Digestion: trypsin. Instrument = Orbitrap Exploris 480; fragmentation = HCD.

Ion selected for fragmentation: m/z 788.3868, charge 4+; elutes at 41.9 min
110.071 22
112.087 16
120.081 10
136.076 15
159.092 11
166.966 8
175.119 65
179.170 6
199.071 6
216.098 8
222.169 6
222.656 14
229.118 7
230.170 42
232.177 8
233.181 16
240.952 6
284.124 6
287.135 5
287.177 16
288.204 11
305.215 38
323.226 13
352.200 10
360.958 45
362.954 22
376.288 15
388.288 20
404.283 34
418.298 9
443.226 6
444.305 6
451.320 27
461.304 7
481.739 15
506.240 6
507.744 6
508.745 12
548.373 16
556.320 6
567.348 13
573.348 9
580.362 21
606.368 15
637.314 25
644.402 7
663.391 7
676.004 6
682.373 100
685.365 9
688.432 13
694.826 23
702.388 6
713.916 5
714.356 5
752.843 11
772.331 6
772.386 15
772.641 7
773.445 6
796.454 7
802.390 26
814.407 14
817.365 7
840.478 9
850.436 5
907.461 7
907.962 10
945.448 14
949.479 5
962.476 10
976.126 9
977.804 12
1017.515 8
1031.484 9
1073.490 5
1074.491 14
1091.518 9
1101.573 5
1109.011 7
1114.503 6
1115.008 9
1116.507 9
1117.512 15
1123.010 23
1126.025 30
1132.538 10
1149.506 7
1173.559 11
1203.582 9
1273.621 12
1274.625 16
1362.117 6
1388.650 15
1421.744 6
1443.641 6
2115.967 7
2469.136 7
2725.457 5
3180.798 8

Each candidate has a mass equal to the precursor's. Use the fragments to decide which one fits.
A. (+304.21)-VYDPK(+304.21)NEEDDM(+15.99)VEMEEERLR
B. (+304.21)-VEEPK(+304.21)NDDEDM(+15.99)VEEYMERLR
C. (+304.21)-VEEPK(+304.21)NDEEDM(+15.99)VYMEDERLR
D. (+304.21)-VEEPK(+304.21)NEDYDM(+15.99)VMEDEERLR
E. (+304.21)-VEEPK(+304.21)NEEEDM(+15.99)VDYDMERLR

A, which is (+304.21)-VYDPK(+304.21)NEEDDM(+15.99)VEMEEERLR.

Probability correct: 99%
Annotation: 175.119: y1, 288.204: y2, 444.305: y3, 222.656: y3(2+), 573.348: y4, 287.177: y4(2+), 702.388: y5, 962.476: y7, 481.739: y7(2+), 1091.518: y8, 2469.136: y17, 404.283: b1, 567.348: b2, 682.373: b3, 606.368: b5(2+), 663.391: b6(2+), 907.461: b10(2+), 556.320: y4-17, 685.365: y5-17, 814.407: y6-17, 945.448: y7-17, 1074.491: y8-17, 1173.559: y9-17, 1273.621: y10-64, 1388.650: y11-64, 376.288: a1, 772.386: p-64(4+), 644.402: int. PK(+304.21)N, 773.445: int. PK(+304.21)NE, 1017.515: int. PK(+304.21)NEED, 112.087: immonium R-17, 136.076: immonium Y, 305.215: cleaved tag, 772.641: p-64(4+) M+1, 907.962: b10(2+) M+1, 1274.625: y10-64 M+1